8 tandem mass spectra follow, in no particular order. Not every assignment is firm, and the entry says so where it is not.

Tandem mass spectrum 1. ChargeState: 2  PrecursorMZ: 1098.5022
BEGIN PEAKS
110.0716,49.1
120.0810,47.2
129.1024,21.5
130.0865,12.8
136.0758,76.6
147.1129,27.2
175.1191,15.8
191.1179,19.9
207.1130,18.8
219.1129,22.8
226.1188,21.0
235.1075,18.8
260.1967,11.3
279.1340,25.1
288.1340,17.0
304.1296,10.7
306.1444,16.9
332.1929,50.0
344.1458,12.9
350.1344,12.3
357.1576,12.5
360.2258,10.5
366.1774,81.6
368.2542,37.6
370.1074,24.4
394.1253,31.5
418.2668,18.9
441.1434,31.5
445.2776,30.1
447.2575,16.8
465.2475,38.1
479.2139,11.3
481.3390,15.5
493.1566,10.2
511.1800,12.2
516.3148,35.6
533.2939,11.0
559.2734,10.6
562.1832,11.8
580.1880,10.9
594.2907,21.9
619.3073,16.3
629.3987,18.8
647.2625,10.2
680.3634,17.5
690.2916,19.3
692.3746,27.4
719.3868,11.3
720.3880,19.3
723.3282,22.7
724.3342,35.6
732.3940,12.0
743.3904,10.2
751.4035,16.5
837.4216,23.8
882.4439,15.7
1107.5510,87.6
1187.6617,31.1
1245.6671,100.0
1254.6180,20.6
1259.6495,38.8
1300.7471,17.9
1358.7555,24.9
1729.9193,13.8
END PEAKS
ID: GTYN[+0.9840]DIYNFPQMAFDSALK
Posterior probability: 0.60
Other candidates: GTYNDIYN[+0.9840]FPQMAFDSALK [0.30]
Precursor neutral mass: 2194.990 Da
Assigned peaks (first sequence):
BEGIN PEAKS
110.0716,49.1 unassigned
120.0810,47.2 imm F
129.1024,21.5 y1-18
130.0865,12.8 y1-17
136.0758,76.6 imm Y
147.1129,27.2 y1
175.1191,15.8 unassigned
191.1179,19.9 unassigned
207.1130,18.8 unassigned
219.1129,22.8 unassigned
226.1188,21.0 unassigned
235.1075,18.8 unassigned
260.1967,11.3 y2
279.1340,25.1 unassigned
288.1340,17.0 unassigned
304.1296,10.7 b3-18
306.1444,16.9 unassigned
332.1929,50.0 unassigned
344.1458,12.9 int. N[+0.9840]DI
350.1344,12.3 int. FDS
357.1576,12.5 int. PQM
360.2258,10.5 unassigned
366.1774,81.6 unassigned
368.2542,37.6 unassigned
370.1074,24.4 unassigned
394.1253,31.5 int. YN[+0.9840]D
418.2668,18.9 y4
441.1434,31.5 unassigned
445.2776,30.1 unassigned
447.2575,16.8 unassigned
465.2475,38.1 unassigned
479.2139,11.3 unassigned
481.3390,15.5 unassigned
493.1566,10.2 unassigned
511.1800,12.2 unassigned
516.3148,35.6 unassigned
533.2939,11.0 y5
559.2734,10.6 unassigned
562.1832,11.8 unassigned
580.1880,10.9 unassigned
594.2907,21.9 unassigned
619.3073,16.3 y11-17^2
629.3987,18.8 unassigned
647.2625,10.2 b6-18
680.3634,17.5 y6
690.2916,19.3 int. PQMAFD
692.3746,27.4 unassigned
719.3868,11.3 unassigned
720.3880,19.3 unassigned
723.3282,22.7 unassigned
724.3342,35.6 unassigned
732.3940,12.0 unassigned
743.3904,10.2 unassigned
751.4035,16.5 y7
837.4216,23.8 unassigned
882.4439,15.7 y8
1107.5510,87.6 y10
1187.6617,31.1 unassigned
1245.6671,100.0 unassigned
1254.6180,20.6 y11
1259.6495,38.8 unassigned
1300.7471,17.9 unassigned
1358.7555,24.9 unassigned
1729.9193,13.8 unassigned
END PEAKS

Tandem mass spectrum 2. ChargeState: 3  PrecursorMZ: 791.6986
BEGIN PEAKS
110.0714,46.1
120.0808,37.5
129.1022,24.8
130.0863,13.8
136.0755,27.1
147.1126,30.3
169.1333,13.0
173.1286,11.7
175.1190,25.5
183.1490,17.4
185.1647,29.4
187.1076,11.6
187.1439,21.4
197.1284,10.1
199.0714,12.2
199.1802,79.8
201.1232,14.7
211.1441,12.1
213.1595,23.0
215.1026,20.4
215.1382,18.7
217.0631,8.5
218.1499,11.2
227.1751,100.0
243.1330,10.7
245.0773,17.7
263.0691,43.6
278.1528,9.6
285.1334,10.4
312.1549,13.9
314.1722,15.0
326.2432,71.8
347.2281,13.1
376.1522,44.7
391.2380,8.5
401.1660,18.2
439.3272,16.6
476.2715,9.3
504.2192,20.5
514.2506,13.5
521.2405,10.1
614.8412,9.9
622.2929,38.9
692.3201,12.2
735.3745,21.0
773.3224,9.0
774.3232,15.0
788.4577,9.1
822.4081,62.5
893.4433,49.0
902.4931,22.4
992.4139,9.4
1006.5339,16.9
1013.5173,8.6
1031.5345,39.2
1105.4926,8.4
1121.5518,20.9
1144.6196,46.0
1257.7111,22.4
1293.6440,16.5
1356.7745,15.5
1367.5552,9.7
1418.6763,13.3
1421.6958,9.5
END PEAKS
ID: M[+15.9949]DLYEFHQTADLASLTW[+31.9898]QR
Posterior probability: 0.85
Other candidates: none of these [0.15]
Share of listed intensity explained: 36% | Precursor neutral mass: 2372.074 Da
Assigned peaks:
BEGIN PEAKS
110.0714,46.1 imm H
120.0808,37.5 imm F
129.1022,24.8 unassigned
130.0863,13.8 unassigned
136.0755,27.1 imm Y
147.1126,30.3 unassigned
169.1333,13.0 unassigned
173.1286,11.7 unassigned
175.1190,25.5 y1
183.1490,17.4 unassigned
185.1647,29.4 unassigned
187.1076,11.6 unassigned
187.1439,21.4 unassigned
197.1284,10.1 unassigned
199.0714,12.2 b2-64
199.1802,79.8 unassigned
201.1232,14.7 unassigned
211.1441,12.1 unassigned
213.1595,23.0 unassigned
215.1026,20.4 unassigned
215.1382,18.7 unassigned
217.0631,8.5 unassigned
218.1499,11.2 unassigned
227.1751,100.0 unassigned
243.1330,10.7 unassigned
245.0773,17.7 unassigned
263.0691,43.6 b2
278.1528,9.6 unassigned
285.1334,10.4 unassigned
312.1549,13.9 b3-64
314.1722,15.0 unassigned
326.2432,71.8 unassigned
347.2281,13.1 unassigned
376.1522,44.7 b3
391.2380,8.5 unassigned
401.1660,18.2 unassigned
439.3272,16.6 unassigned
476.2715,9.3 unassigned
504.2192,20.5 y3-17
514.2506,13.5 unassigned
521.2405,10.1 y3
614.8412,9.9 unassigned
622.2929,38.9 y4
692.3201,12.2 unassigned
735.3745,21.0 y5
773.3224,9.0 unassigned
774.3232,15.0 unassigned
788.4577,9.1 unassigned
822.4081,62.5 y6
893.4433,49.0 y7
902.4931,22.4 unassigned
992.4139,9.4 unassigned
1006.5339,16.9 y8
1013.5173,8.6 unassigned
1031.5345,39.2 unassigned
1105.4926,8.4 unassigned
1121.5518,20.9 y9
1144.6196,46.0 unassigned
1257.7111,22.4 unassigned
1293.6440,16.5 y11
1356.7745,15.5 unassigned
1367.5552,9.7 b11
1418.6763,13.3 unassigned
1421.6958,9.5 y12
END PEAKS

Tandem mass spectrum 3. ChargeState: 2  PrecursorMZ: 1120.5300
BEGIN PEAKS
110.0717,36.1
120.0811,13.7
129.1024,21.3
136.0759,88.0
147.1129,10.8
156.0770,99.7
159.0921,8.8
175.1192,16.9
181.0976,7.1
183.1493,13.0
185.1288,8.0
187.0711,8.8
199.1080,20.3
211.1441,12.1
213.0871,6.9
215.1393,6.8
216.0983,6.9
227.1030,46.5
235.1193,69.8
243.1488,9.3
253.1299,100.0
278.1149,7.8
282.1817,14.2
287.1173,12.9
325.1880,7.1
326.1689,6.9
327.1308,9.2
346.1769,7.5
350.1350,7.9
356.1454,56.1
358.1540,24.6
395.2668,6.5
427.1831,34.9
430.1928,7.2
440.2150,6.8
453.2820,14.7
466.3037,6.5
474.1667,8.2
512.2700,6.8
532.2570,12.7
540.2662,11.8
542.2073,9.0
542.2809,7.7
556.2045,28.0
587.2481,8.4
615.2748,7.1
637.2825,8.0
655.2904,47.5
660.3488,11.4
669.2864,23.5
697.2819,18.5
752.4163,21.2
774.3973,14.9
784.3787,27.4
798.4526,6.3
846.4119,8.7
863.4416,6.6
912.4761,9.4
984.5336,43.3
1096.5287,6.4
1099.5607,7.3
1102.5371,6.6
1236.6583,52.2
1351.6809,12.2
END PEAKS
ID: DAYPEEALDPINKPTFWPH
Posterior probability: 0.65
Other candidates: none of these [0.35]
Precursor neutral mass: 2239.045 Da
Assigned peaks:
BEGIN PEAKS
110.0717,36.1 imm H
120.0811,13.7 imm F
129.1024,21.3 unassigned
136.0759,88.0 imm Y
147.1129,10.8 unassigned
156.0770,99.7 y1
159.0921,8.8 imm W
175.1192,16.9 unassigned
181.0976,7.1 unassigned
183.1493,13.0 unassigned
185.1288,8.0 unassigned
187.0711,8.8 b2
199.1080,20.3 unassigned
211.1441,12.1 unassigned
213.0871,6.9 unassigned
215.1393,6.8 unassigned
216.0983,6.9 unassigned
227.1030,46.5 unassigned
235.1193,69.8 y2-18
243.1488,9.3 unassigned
253.1299,100.0 y2
278.1149,7.8 unassigned
282.1817,14.2 unassigned
287.1173,12.9 unassigned
325.1880,7.1 int. PIN
326.1689,6.9 int. LDP
327.1308,9.2 unassigned
346.1769,7.5 int. PTF
350.1350,7.9 b3
356.1454,56.1 int. PEE
358.1540,24.6 unassigned
395.2668,6.5 unassigned
427.1831,34.9 int. PEEA
430.1928,7.2 unassigned
440.2150,6.8 int. DPIN
453.2820,14.7 int. PINK
466.3037,6.5 unassigned
474.1667,8.2 unassigned
512.2700,6.8 unassigned
532.2570,12.7 int. PTFW
540.2662,11.8 int. PEEAL
542.2073,9.0 unassigned
542.2809,7.7 unassigned
556.2045,28.0 unassigned
587.2481,8.4 unassigned
615.2748,7.1 unassigned
637.2825,8.0 unassigned
655.2904,47.5 int. PEEALD
660.3488,11.4 unassigned
669.2864,23.5 unassigned
697.2819,18.5 unassigned
752.4163,21.2 unassigned
774.3973,14.9 unassigned
784.3787,27.4 y6
798.4526,6.3 unassigned
846.4119,8.7 unassigned
863.4416,6.6 unassigned
912.4761,9.4 y7
984.5336,43.3 unassigned
1096.5287,6.4 unassigned
1099.5607,7.3 unassigned
1102.5371,6.6 unassigned
1236.6583,52.2 y10
1351.6809,12.2 y11
END PEAKS

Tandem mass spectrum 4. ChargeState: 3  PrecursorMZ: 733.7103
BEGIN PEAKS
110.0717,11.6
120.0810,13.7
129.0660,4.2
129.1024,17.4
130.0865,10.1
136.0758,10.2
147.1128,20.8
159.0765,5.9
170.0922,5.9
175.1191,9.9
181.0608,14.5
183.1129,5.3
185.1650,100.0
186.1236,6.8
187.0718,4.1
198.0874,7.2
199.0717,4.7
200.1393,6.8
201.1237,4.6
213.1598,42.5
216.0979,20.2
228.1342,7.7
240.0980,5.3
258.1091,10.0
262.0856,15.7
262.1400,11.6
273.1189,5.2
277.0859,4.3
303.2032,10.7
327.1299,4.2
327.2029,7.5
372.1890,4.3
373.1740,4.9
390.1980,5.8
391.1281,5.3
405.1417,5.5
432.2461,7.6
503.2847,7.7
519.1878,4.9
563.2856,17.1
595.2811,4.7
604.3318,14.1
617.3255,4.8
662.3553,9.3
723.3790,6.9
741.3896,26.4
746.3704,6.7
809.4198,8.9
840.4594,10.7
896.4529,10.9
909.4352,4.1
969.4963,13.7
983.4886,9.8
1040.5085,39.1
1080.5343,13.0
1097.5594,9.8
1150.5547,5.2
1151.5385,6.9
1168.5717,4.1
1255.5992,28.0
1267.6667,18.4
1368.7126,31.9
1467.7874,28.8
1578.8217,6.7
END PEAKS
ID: VLNM[+15.9949]EQVTGLQEVHTLQDK selected as M+1
Posterior probability: 0.99
Other candidates: none
Share of listed intensity explained: 65% | Precursor neutral mass: 2198.109 Da (M+1 peak)
Assigned peaks:
BEGIN PEAKS
110.0717,11.6 imm H
120.0810,13.7 unassigned
129.0660,4.2 unassigned
129.1024,17.4 y1-18
130.0865,10.1 y1-17
136.0758,10.2 unassigned
147.1128,20.8 y1
159.0765,5.9 int. TG
170.0922,5.9 unassigned
175.1191,9.9 unassigned
181.0608,14.5 unassigned
183.1129,5.3 int. VT-18
185.1650,100.0 a2
186.1236,6.8 unassigned
187.0718,4.1 unassigned
198.0874,7.2 unassigned
199.0717,4.7 unassigned
200.1393,6.8 int. LN-28
201.1237,4.6 int. VT
213.1598,42.5 b2
216.0979,20.2 unassigned
228.1342,7.7 int. LN
240.0980,5.3 int. EQ-18
258.1091,10.0 int. EQ
262.0856,15.7 int. NM[+15.9949]
262.1400,11.6 y2
273.1189,5.2 unassigned
277.0859,4.3 int. M[+15.9949]E
303.2032,10.7 unassigned
327.1299,4.2 unassigned
327.2029,7.5 b3
372.1890,4.3 y3-18
373.1740,4.9 y3-17
390.1980,5.8 y3
391.1281,5.3 int. NM[+15.9949]E
405.1417,5.5 int. M[+15.9949]EQ
432.2461,7.6 unassigned
503.2847,7.7 y4
519.1878,4.9 int. NM[+15.9949]EQ
563.2856,17.1 unassigned
595.2811,4.7 unassigned
604.3318,14.1 y5
617.3255,4.8 unassigned
662.3553,9.3 unassigned
723.3790,6.9 y6-18
741.3896,26.4 y6
746.3704,6.7 unassigned
809.4198,8.9 unassigned
840.4594,10.7 y7
896.4529,10.9 b16-17^2
909.4352,4.1 unassigned
969.4963,13.7 y8
983.4886,9.8 unassigned
1040.5085,39.1 unassigned
1080.5343,13.0 y9-17
1097.5594,9.8 y9
1150.5547,5.2 unassigned
1151.5385,6.9 unassigned
1168.5717,4.1 unassigned
1255.5992,28.0 unassigned
1267.6667,18.4 y11
1368.7126,31.9 y12
1467.7874,28.8 y13
1578.8217,6.7 y14-17
END PEAKS

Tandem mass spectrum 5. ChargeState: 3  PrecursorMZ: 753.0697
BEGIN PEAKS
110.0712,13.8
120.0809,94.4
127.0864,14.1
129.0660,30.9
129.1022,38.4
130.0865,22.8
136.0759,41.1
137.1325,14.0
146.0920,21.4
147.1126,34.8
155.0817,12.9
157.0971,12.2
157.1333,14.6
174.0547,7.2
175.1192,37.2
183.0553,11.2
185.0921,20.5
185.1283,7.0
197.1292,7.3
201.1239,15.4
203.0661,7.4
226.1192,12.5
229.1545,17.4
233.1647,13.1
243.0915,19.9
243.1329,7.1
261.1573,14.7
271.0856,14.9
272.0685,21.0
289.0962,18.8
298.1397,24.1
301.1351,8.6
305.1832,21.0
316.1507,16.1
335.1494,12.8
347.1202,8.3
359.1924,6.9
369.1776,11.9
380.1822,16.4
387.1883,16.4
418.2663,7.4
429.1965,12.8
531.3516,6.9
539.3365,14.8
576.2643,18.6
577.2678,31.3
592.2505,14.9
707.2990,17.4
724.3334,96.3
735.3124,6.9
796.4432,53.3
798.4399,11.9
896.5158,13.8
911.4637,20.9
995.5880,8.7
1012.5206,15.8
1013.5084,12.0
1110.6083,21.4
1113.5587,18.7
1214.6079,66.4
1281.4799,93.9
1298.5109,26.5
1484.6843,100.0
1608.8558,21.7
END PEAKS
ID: N[+0.9840]SLAFLGPSSGIDVVHEIIGTK selected as M+2
Posterior probability: 0.90
Other candidates: none
Share of listed intensity explained: 27% | Precursor neutral mass: 2256.187 Da (M+2 peak)
Assigned peaks:
BEGIN PEAKS
110.0712,13.8 imm H
120.0809,94.4 imm F
127.0864,14.1 unassigned
129.0660,30.9 unassigned
129.1022,38.4 y1-18
130.0865,22.8 y1-17
136.0759,41.1 unassigned
137.1325,14.0 unassigned
146.0920,21.4 unassigned
147.1126,34.8 y1
155.0817,12.9 unassigned
157.0971,12.2 unassigned
157.1333,14.6 unassigned
174.0547,7.2 unassigned
175.1192,37.2 unassigned
183.0553,11.2 unassigned
185.0921,20.5 unassigned
185.1283,7.0 unassigned
197.1292,7.3 unassigned
201.1239,15.4 y4-17^2
203.0661,7.4 b2
226.1192,12.5 unassigned
229.1545,17.4 unassigned
233.1647,13.1 unassigned
243.0915,19.9 unassigned
243.1329,7.1 unassigned
261.1573,14.7 unassigned
271.0856,14.9 unassigned
272.0685,21.0 unassigned
289.0962,18.8 unassigned
298.1397,24.1 b3-18
301.1351,8.6 unassigned
305.1832,21.0 y3
316.1507,16.1 b3
335.1494,12.8 unassigned
347.1202,8.3 unassigned
359.1924,6.9 a4
369.1776,11.9 b4-18
380.1822,16.4 unassigned
387.1883,16.4 b4
418.2663,7.4 y4
429.1965,12.8 unassigned
531.3516,6.9 y5
539.3365,14.8 unassigned
576.2643,18.6 unassigned
577.2678,31.3 unassigned
592.2505,14.9 unassigned
707.2990,17.4 unassigned
724.3334,96.3 unassigned
735.3124,6.9 unassigned
796.4432,53.3 unassigned
798.4399,11.9 unassigned
896.5158,13.8 y8
911.4637,20.9 unassigned
995.5880,8.7 y9
1012.5206,15.8 unassigned
1013.5084,12.0 unassigned
1110.6083,21.4 y10
1113.5587,18.7 unassigned
1214.6079,66.4 unassigned
1281.4799,93.9 unassigned
1298.5109,26.5 unassigned
1484.6843,100.0 unassigned
1608.8558,21.7 y16
END PEAKS

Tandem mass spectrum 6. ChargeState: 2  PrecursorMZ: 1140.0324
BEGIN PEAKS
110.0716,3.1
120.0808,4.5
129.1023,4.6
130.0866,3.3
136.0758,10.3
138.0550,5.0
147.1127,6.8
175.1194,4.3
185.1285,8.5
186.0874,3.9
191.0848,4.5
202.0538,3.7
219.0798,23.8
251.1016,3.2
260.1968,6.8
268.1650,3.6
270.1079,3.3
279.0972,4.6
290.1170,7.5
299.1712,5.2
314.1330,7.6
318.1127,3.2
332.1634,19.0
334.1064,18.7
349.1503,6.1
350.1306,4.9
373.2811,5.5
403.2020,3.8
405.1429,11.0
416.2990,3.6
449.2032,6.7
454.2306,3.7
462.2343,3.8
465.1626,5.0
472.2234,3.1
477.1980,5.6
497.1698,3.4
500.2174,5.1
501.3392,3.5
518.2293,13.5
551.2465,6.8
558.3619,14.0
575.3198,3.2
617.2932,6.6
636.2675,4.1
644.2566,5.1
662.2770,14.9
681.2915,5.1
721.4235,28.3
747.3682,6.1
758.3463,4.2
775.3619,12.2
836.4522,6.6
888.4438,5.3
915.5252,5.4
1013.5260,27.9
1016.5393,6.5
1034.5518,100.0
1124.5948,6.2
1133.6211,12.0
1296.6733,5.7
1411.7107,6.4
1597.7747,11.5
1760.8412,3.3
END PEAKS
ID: LAM[+15.9949]ADYGEDYVPTDYGQLLK selected as M+1
Posterior probability: 0.99
Other candidates: none
Share of listed intensity explained: 77% | Precursor neutral mass: 2278.050 Da (M+1 peak)
Assigned peaks:
BEGIN PEAKS
110.0716,3.1 unassigned
120.0808,4.5 unassigned
129.1023,4.6 y1-18
130.0866,3.3 y1-17
136.0758,10.3 imm Y
138.0550,5.0 unassigned
147.1127,6.8 y1
175.1194,4.3 unassigned
185.1285,8.5 b2
186.0874,3.9 int. GQ
191.0848,4.5 int. AM[+15.9949]-28
202.0538,3.7 unassigned
219.0798,23.8 int. AM[+15.9949]
251.1016,3.2 int. DY-28
260.1968,6.8 y2
268.1650,3.6 b3-64
270.1079,3.3 unassigned
279.0972,4.6 int. DY
290.1170,7.5 int. AM[+15.9949]A
299.1712,5.2 int. GQL
314.1330,7.6 int. PTD
318.1127,3.2 unassigned
332.1634,19.0 b3
334.1064,18.7 int. M[+15.9949]AD
349.1503,6.1 int. YGQ
350.1306,4.9 unassigned
373.2811,5.5 y3
403.2020,3.8 b4
405.1429,11.0 int. AM[+15.9949]AD
416.2990,3.6 unassigned
449.2032,6.7 unassigned
454.2306,3.7 b5-64
462.2343,3.8 int. YGQL
465.1626,5.0 int. DYGE
472.2234,3.1 unassigned
477.1980,5.6 int. PTDY
497.1698,3.4 int. M[+15.9949]ADY
500.2174,5.1 b5-18
501.3392,3.5 y4
518.2293,13.5 b5
551.2465,6.8 unassigned
558.3619,14.0 y5
575.3198,3.2 unassigned
617.2932,6.6 b6-64
636.2675,4.1 unassigned
644.2566,5.1 unassigned
662.2770,14.9 int. PTDYGQ
681.2915,5.1 b6
721.4235,28.3 y6
747.3682,6.1 unassigned
758.3463,4.2 unassigned
775.3619,12.2 unassigned
836.4522,6.6 y7
888.4438,5.3 unassigned
915.5252,5.4 unassigned
1013.5260,27.9 unassigned
1016.5393,6.5 y9-18
1034.5518,100.0 y9
1124.5948,6.2 unassigned
1133.6211,12.0 y10
1296.6733,5.7 y11
1411.7107,6.4 y12
1597.7747,11.5 y14
1760.8412,3.3 y15
END PEAKS

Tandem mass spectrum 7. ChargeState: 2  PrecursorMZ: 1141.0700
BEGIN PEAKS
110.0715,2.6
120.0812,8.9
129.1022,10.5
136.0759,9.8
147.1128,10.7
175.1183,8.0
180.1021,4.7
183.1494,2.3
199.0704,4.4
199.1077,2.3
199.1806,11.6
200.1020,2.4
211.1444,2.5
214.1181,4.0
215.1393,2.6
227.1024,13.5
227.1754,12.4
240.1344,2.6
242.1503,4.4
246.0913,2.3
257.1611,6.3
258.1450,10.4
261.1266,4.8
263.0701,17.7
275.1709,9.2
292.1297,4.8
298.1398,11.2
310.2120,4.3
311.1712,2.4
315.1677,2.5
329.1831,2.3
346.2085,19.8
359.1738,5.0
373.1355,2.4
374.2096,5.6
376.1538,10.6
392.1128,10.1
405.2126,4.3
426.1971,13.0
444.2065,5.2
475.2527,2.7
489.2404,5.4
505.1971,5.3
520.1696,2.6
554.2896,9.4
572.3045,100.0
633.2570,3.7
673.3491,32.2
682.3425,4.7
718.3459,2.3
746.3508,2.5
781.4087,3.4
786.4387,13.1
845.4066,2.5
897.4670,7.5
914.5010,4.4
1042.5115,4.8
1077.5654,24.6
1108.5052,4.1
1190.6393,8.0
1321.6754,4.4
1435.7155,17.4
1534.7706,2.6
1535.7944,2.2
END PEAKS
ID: LLM[+15.9949]DEGAVNMIYQLTPEAQK selected as M+1
Posterior probability: 0.99
Other candidates: none
Share of listed intensity explained: 88% | Precursor neutral mass: 2280.125 Da (M+1 peak)
Assigned peaks:
BEGIN PEAKS
110.0715,2.6 unassigned
120.0812,8.9 unassigned
129.1022,10.5 y1-18
136.0759,9.8 imm Y
147.1128,10.7 y1
175.1183,8.0 unassigned
180.1021,4.7 unassigned
183.1494,2.3 unassigned
199.0704,4.4 unassigned
199.1077,2.3 int. TP
199.1806,11.6 a2
200.1020,2.4 int. AQ
211.1444,2.5 unassigned
214.1181,4.0 int. VN
215.1393,2.6 int. LT
227.1024,13.5 int. PE
227.1754,12.4 b2
240.1344,2.6 unassigned
242.1503,4.4 int. QL
246.0913,2.3 int. NM
257.1611,6.3 y2-18
258.1450,10.4 y2-17
261.1266,4.8 int. LM[+15.9949]
263.0701,17.7 int. M[+15.9949]D
275.1709,9.2 y2
292.1297,4.8 int. YQ
298.1398,11.2 int. PEA
310.2120,4.3 b3-64
311.1712,2.4 unassigned
315.1677,2.5 unassigned
329.1831,2.3 y3-17
346.2085,19.8 y3
359.1738,5.0 int. NMI
373.1355,2.4 int. DEGA
374.2096,5.6 b3
376.1538,10.6 int. LM[+15.9949]D
392.1128,10.1 int. M[+15.9949]DE
405.2126,4.3 int. IYQ
426.1971,13.0 int. PEAQ
444.2065,5.2 unassigned
475.2527,2.7 y4
489.2404,5.4 b4
505.1971,5.3 int. LM[+15.9949]DE
520.1696,2.6 unassigned
554.2896,9.4 y5-18
572.3045,100.0 y5
633.2570,3.7 unassigned
673.3491,32.2 y6
682.3425,4.7 b7-64
718.3459,2.3 a7
746.3508,2.5 b7
781.4087,3.4 b8-64
786.4387,13.1 y7
845.4066,2.5 b8
897.4670,7.5 y8-17
914.5010,4.4 y8
1042.5115,4.8 unassigned
1077.5654,24.6 y9
1108.5052,4.1 unassigned
1190.6393,8.0 y10
1321.6754,4.4 y11
1435.7155,17.4 y12
1534.7706,2.6 y13
1535.7944,2.2 unassigned
END PEAKS

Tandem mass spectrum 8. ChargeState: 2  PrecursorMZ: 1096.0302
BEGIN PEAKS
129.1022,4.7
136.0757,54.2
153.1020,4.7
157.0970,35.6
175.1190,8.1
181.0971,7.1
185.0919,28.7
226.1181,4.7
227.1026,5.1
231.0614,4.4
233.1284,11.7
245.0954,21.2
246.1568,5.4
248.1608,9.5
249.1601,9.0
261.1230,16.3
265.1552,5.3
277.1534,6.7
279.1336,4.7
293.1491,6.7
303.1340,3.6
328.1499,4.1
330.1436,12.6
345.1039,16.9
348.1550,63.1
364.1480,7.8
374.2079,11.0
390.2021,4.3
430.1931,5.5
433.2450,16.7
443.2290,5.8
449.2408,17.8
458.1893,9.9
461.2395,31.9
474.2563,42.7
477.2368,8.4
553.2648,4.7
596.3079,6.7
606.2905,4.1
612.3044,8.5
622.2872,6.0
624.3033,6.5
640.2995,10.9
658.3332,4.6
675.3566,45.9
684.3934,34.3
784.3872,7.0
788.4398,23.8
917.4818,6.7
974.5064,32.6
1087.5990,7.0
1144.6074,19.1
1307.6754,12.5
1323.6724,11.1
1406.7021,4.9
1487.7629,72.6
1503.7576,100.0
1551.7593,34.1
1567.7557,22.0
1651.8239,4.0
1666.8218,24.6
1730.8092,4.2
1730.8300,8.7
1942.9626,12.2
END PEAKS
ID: DDNIMVNNQSNFIPLPETK selected as M+2
Posterior probability: 0.45
Other candidates: DDNIMVNN[+0.9840]QSNFIPLPETK selected as M+1 [0.05]; DDNIMVN[+0.9840]NQSNFIPLPETK selected as M+1 [0.05]; none of these [0.45]
Either deamidation, or the instrument picked a heavier isotope.
Precursor neutral mass: 2190.046 Da (M+2 peak)
Assigned peaks (first sequence):
BEGIN PEAKS
129.1022,4.7 y1-18
136.0757,54.2 unassigned
153.1020,4.7 unassigned
157.0970,35.6 unassigned
175.1190,8.1 unassigned
181.0971,7.1 unassigned
185.0919,28.7 unassigned
226.1181,4.7 unassigned
227.1026,5.1 unassigned
231.0614,4.4 b2
233.1284,11.7 unassigned
245.0954,21.2 unassigned
246.1568,5.4 unassigned
248.1608,9.5 y2
249.1601,9.0 unassigned
261.1230,16.3 unassigned
265.1552,5.3 unassigned
277.1534,6.7 unassigned
279.1336,4.7 unassigned
293.1491,6.7 unassigned
303.1340,3.6 unassigned
328.1499,4.1 unassigned
330.1436,12.6 unassigned
345.1039,16.9 b3
348.1550,63.1 unassigned
364.1480,7.8 unassigned
374.2079,11.0 unassigned
390.2021,4.3 unassigned
430.1931,5.5 a4
433.2450,16.7 unassigned
443.2290,5.8 unassigned
449.2408,17.8 unassigned
458.1893,9.9 b4
461.2395,31.9 unassigned
474.2563,42.7 y4
477.2368,8.4 unassigned
553.2648,4.7 unassigned
596.3079,6.7 unassigned
606.2905,4.1 unassigned
612.3044,8.5 unassigned
622.2872,6.0 unassigned
624.3033,6.5 unassigned
640.2995,10.9 unassigned
658.3332,4.6 unassigned
675.3566,45.9 unassigned
684.3934,34.3 y6
784.3872,7.0 unassigned
788.4398,23.8 unassigned
917.4818,6.7 unassigned
974.5064,32.6 unassigned
1087.5990,7.0 unassigned
1144.6074,19.1 unassigned
1307.6754,12.5 unassigned
1323.6724,11.1 unassigned
1406.7021,4.9 unassigned
1487.7629,72.6 unassigned
1503.7576,100.0 unassigned
1551.7593,34.1 unassigned
1567.7557,22.0 unassigned
1651.8239,4.0 unassigned
1666.8218,24.6 unassigned
1730.8092,4.2 unassigned
1730.8300,8.7 unassigned
1942.9626,12.2 unassigned
END PEAKS

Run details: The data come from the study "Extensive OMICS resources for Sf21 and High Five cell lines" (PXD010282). Species in the dataset: Spodoptera frugiperda and Trichoplusia ni. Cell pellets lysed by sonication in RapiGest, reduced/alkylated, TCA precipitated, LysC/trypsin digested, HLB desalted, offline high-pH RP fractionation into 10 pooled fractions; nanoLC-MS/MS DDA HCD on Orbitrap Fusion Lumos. The digest was prepared with trypsin. Processing: isotope clusters collapsed and converted to charge 1; other peaks left as measured.